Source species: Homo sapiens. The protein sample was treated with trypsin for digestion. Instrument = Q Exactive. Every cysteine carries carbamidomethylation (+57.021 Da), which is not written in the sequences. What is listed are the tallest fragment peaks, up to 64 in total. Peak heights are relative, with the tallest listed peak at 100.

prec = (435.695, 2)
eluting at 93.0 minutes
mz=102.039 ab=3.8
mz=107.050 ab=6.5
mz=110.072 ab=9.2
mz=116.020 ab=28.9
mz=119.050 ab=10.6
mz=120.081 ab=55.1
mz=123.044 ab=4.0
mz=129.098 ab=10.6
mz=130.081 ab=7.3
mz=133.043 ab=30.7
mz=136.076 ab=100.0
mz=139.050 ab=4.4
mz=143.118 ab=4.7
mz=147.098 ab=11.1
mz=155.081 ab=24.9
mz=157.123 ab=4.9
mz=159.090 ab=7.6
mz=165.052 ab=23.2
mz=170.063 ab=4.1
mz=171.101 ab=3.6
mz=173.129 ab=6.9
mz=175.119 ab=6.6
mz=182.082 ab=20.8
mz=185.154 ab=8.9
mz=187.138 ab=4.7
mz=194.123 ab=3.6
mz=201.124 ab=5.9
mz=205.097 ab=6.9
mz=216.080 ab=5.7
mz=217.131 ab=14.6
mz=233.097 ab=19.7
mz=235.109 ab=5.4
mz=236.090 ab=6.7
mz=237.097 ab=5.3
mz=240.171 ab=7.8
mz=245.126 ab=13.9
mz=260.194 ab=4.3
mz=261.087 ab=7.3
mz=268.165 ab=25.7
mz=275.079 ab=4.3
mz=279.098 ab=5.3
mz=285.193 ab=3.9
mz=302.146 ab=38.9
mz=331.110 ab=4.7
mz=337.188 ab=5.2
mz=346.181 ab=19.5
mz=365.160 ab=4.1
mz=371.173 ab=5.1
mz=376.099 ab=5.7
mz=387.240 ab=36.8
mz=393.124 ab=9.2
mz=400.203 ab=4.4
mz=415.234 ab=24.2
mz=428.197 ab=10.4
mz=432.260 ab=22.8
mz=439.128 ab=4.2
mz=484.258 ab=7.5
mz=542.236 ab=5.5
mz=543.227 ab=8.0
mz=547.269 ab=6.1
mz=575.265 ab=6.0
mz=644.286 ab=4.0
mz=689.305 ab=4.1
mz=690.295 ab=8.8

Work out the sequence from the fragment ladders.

For the precursor at m/z 435.695 in charge state 2+, the neutral mass is 869.375 Da.

Beginning at a proton (1.007), read the b ions from the N-terminus:
b2 245.126: +244.119 = a gap that may be F + P, or L/I + M (this step gives no order)
b3 302.146: +57.020 = G
b4 415.234: +113.088 = L/I
b5 575.265: +160.031 = C(+57.02)
b6 689.305: +114.040 = N
Step from the final b ion to the whole peptide (MH+ - H2O): 163.07 = Y

Together the steps give (244.119 Da)GLCNY, with each open stretch written as its mass. Each L may be isoleucine.

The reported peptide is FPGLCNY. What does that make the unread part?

244.119: FP, 244.121 by calculation
Whole peptide: calculated 869.374 Da, measured 869.375.

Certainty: highly likely
Peak identities: 182.082 is y1; 245.126 is b2; 302.146 is b3; 415.234 is b4; 575.265 is b5; 689.305 is b6; 279.098 is y2-NH3; 439.128 is y3-NH3; 217.131 is a2; 387.240 is a4; 547.269 is a5; 268.165 is internal-PGL; 428.197 is internal-PGLC; 542.236 is internal-PGLCN; 120.081 is immonium F; 133.043 is immonium C(cam); 136.076 is immonium Y